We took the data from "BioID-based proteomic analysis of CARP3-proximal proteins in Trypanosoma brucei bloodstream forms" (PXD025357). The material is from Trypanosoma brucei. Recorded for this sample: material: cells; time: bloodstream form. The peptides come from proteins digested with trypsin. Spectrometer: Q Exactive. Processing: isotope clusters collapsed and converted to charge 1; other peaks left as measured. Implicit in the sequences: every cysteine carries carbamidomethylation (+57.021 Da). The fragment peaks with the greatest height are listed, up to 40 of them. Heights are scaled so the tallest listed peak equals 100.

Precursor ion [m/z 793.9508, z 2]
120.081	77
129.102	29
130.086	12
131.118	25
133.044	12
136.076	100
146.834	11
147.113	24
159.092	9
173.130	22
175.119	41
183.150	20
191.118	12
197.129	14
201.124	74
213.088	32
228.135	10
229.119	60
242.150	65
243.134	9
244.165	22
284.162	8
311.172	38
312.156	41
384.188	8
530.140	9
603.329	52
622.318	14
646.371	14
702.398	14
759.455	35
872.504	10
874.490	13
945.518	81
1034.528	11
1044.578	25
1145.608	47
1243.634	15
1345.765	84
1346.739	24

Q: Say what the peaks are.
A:
175.119  y1
242.150  b2
311.172  b3-H2O
312.156  b3-NH3
646.371  y5
759.455  y6
874.490  y7
945.518  y8
1044.578  y9
1345.765  y12

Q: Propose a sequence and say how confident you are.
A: IQSLTVADLLNMLR (confident)

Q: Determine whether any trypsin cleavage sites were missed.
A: No.

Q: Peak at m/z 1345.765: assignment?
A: The peak at m/z 1345.765 belongs to y12, i.e. the last 12 residues (SLTVADLLNMLR), charge 1+.

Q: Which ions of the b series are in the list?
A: b2.